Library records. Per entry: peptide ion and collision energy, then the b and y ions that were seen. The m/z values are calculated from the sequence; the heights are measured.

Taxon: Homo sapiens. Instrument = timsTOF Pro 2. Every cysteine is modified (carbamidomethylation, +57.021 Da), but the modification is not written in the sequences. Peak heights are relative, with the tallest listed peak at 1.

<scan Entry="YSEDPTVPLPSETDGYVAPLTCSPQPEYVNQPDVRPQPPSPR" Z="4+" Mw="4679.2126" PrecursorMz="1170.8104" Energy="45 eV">
<peaks>
<Peak mz="495.172" intensity="0.92" label="b4"/>
<Peak mz="623.339" intensity="0.91" label="y11^2+"/>
<Peak mz="792.341" intensity="0.76" label="b7"/>
<Peak mz="889.394" intensity="0.63" label="b8"/>
<Peak mz="988.503" intensity="1.00" label="y17^2+"/>
<Peak mz="1002.478" intensity="0.63" label="b9"/>
<Peak mz="1033.590" intensity="0.67" label="y9"/>
<Peak mz="1101.059" intensity="0.97" label="y19^2+"/>
<Peak mz="1144.575" intensity="0.69" label="y20^2+"/>
<Peak mz="1380.182" intensity="0.40" label="y24^2+"/>
<Peak mz="1415.701" intensity="0.71" label="y25^2+"/>
</peaks>
</scan>

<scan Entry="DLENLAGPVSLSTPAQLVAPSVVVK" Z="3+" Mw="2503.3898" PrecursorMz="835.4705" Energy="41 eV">
<peaks>
<Peak mz="358.161" intensity="0.36" label="b3"/>
<Peak mz="444.318" intensity="0.29" label="y4"/>
<Peak mz="472.204" intensity="0.40" label="b4"/>
<Peak mz="585.288" intensity="0.27" label="b5"/>
<Peak mz="604.374" intensity="1.00" label="y12^2+"/>
<Peak mz="628.403" intensity="0.75" label="y6"/>
<Peak mz="654.898" intensity="0.40" label="y13^2+"/>
<Peak mz="656.325" intensity="0.45" label="b6"/>
<Peak mz="699.440" intensity="0.83" label="y7"/>
<Peak mz="713.346" intensity="0.44" label="b7"/>
<Peak mz="798.472" intensity="0.41" label="y16^2+"/>
<Peak mz="798.508" intensity="0.30" label="y8"/>
<Peak mz="810.399" intensity="0.33" label="b8"/>
<Peak mz="896.533" intensity="0.04" label="y18^2+"/>
<Peak mz="909.468" intensity="0.31" label="b9"/>
<Peak mz="911.592" intensity="0.15" label="y9"/>
<Peak mz="960.562" intensity="0.10" label="y20^2+"/>
<Peak mz="996.500" intensity="0.23" label="b10"/>
<Peak mz="1039.651" intensity="0.26" label="y10"/>
<Peak mz="1109.584" intensity="0.50" label="b11"/>
<Peak mz="1110.688" intensity="0.36" label="y11"/>
<Peak mz="1196.616" intensity="0.21" label="b12"/>
<Peak mz="1207.741" intensity="0.38" label="y12"/>
<Peak mz="1297.663" intensity="0.09" label="b13"/>
<Peak mz="1394.716" intensity="0.25" label="b14"/>
<Peak mz="1395.821" intensity="0.19" label="y14"/>
</peaks>
</scan>

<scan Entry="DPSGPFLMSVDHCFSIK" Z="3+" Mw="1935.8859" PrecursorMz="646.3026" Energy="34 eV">
<peaks>
<Peak mz="347.229" intensity="0.57" label="y3"/>
<Peak mz="494.297" intensity="0.87" label="y4"/>
<Peak mz="612.281" intensity="1.00" label="y10^2+"/>
<Peak mz="790.884" intensity="0.85" label="y13^2+"/>
<Peak mz="791.387" intensity="0.40" label="y6"/>
<Peak mz="819.394" intensity="0.72" label="y14^2+"/>
<Peak mz="845.386" intensity="0.65" label="b8"/>
<Peak mz="862.910" intensity="0.95" label="y15^2+"/>
<Peak mz="906.414" intensity="0.48" label="y7"/>
<Peak mz="1092.514" intensity="0.53" label="y9"/>
</peaks>
</scan>

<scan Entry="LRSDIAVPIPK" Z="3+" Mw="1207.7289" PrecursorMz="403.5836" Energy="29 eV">
<peaks>
<Peak mz="244.166" intensity="0.33" label="y2"/>
<Peak mz="357.224" intensity="0.34" label="b3"/>
<Peak mz="454.302" intensity="0.26" label="y4"/>
<Peak mz="472.251" intensity="1.00" label="b4"/>
<Peak mz="553.371" intensity="0.16" label="y5"/>
<Peak mz="585.336" intensity="0.85" label="b5"/>
<Peak mz="656.373" intensity="0.10" label="b6"/>
</peaks>
</scan>

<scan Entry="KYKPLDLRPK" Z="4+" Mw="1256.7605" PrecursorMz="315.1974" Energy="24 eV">
<peaks>
<Peak mz="244.166" intensity="0.52" label="y2"/>
<Peak mz="257.179" intensity="0.50" label="y4^2+"/>
<Peak mz="292.166" intensity="0.22" label="b2"/>
<Peak mz="371.235" intensity="0.28" label="y6^2+"/>
<Peak mz="400.267" intensity="0.34" label="y3"/>
<Peak mz="419.761" intensity="0.99" label="y7^2+"/>
<Peak mz="483.808" intensity="0.45" label="y8^2+"/>
<Peak mz="513.351" intensity="0.80" label="y4"/>
<Peak mz="628.378" intensity="1.00" label="y5"/>
<Peak mz="630.397" intensity="0.13" label="b5"/>
<Peak mz="741.462" intensity="0.45" label="y6"/>
<Peak mz="838.515" intensity="0.18" label="y7"/>
</peaks>
</scan>

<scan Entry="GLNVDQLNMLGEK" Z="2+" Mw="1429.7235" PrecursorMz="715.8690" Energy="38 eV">
<peaks>
<Peak mz="276.155" intensity="0.23" label="y2"/>
<Peak mz="285.156" intensity="0.71" label="b3"/>
<Peak mz="333.177" intensity="0.64" label="y3"/>
<Peak mz="384.224" intensity="0.13" label="b4"/>
<Peak mz="446.261" intensity="0.16" label="y4"/>
<Peak mz="499.251" intensity="0.16" label="b5"/>
<Peak mz="577.301" intensity="0.32" label="y5"/>
<Peak mz="627.310" intensity="0.11" label="b6"/>
<Peak mz="691.344" intensity="0.36" label="y6"/>
<Peak mz="740.394" intensity="0.19" label="b7"/>
<Peak mz="804.428" intensity="0.89" label="y7"/>
<Peak mz="854.437" intensity="0.03" label="b8"/>
<Peak mz="932.487" intensity="0.39" label="y8"/>
<Peak mz="985.477" intensity="0.12" label="b9"/>
<Peak mz="1047.514" intensity="1.00" label="y9"/>
<Peak mz="1098.561" intensity="0.05" label="b10"/>
<Peak mz="1146.582" intensity="0.15" label="y10"/>
<Peak mz="1260.625" intensity="0.09" label="y11"/>
</peaks>
</scan>

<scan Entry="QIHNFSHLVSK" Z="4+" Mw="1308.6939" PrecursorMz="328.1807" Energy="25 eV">
<peaks>
<Peak mz="234.145" intensity="0.85" label="y2"/>
<Peak mz="333.213" intensity="0.79" label="y3"/>
<Peak mz="364.180" intensity="0.88" label="b6^2+"/>
<Peak mz="379.209" intensity="0.72" label="b3"/>
<Peak mz="409.232" intensity="1.00" label="y7^2+"/>
<Peak mz="446.297" intensity="0.75" label="y4"/>
<Peak mz="466.253" intensity="0.73" label="y8^2+"/>
<Peak mz="493.252" intensity="0.33" label="b4"/>
<Peak mz="583.356" intensity="0.70" label="y5"/>
<Peak mz="591.325" intensity="0.55" label="y10^2+"/>
<Peak mz="640.320" intensity="0.07" label="b5"/>
<Peak mz="670.388" intensity="0.68" label="y6"/>
<Peak mz="817.457" intensity="0.30" label="y7"/>
<Peak mz="931.500" intensity="0.41" label="y8"/>
</peaks>
</scan>

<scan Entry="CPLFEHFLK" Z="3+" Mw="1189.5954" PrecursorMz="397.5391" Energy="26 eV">
<peaks>
<Peak mz="371.175" intensity="0.55" label="b3"/>
<Peak mz="407.265" intensity="1.00" label="y3"/>
<Peak mz="467.263" intensity="0.96" label="y7^2+"/>
<Peak mz="515.790" intensity="0.72" label="y8^2+"/>
<Peak mz="518.243" intensity="0.45" label="b4"/>
<Peak mz="544.324" intensity="0.94" label="y4"/>
<Peak mz="673.367" intensity="0.39" label="y5"/>
<Peak mz="784.345" intensity="0.40" label="b6"/>
<Peak mz="820.435" intensity="0.50" label="y6"/>
<Peak mz="933.519" intensity="0.26" label="y7"/>
</peaks>
</scan>

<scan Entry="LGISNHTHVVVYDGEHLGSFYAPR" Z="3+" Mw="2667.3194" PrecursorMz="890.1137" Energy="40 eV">
<peaks>
<Peak mz="272.172" intensity="0.70" label="y2"/>
<Peak mz="480.257" intensity="0.69" label="b9^2+"/>
<Peak mz="506.272" intensity="0.26" label="y4"/>
<Peak mz="524.272" intensity="0.88" label="y9^2+"/>
<Peak mz="529.791" intensity="1.00" label="b10^2+"/>
<Peak mz="579.325" intensity="0.90" label="b11^2+"/>
<Peak mz="588.793" intensity="0.69" label="y10^2+"/>
<Peak mz="617.304" intensity="0.42" label="y11^2+"/>
<Peak mz="622.331" intensity="0.45" label="b6"/>
<Peak mz="723.378" intensity="0.72" label="b7"/>
<Peak mz="740.373" intensity="0.69" label="y6"/>
<Peak mz="756.349" intensity="0.46" label="y13^2+"/>
<Peak mz="797.394" intensity="0.44" label="y7"/>
<Peak mz="805.884" intensity="0.99" label="y14^2+"/>
<Peak mz="811.402" intensity="0.35" label="b15^2+"/>
<Peak mz="855.418" intensity="0.61" label="y15^2+"/>
<Peak mz="860.437" intensity="0.44" label="b8"/>
<Peak mz="879.932" intensity="0.44" label="b16^2+"/>
<Peak mz="910.478" intensity="0.55" label="y8"/>
<Peak mz="936.474" intensity="0.50" label="b17^2+"/>
<Peak mz="959.506" intensity="0.15" label="b9"/>
<Peak mz="964.984" intensity="0.71" label="b18^2+"/>
<Peak mz="1058.574" intensity="0.27" label="b10"/>
<Peak mz="1092.535" intensity="0.29" label="y19^2+"/>
<Peak mz="1199.085" intensity="0.67" label="b22^2+"/>
<Peak mz="1233.601" intensity="0.06" label="y11"/>
<Peak mz="1348.628" intensity="0.14" label="y12"/>
<Peak mz="1435.733" intensity="0.43" label="b13"/>
</peaks>
</scan>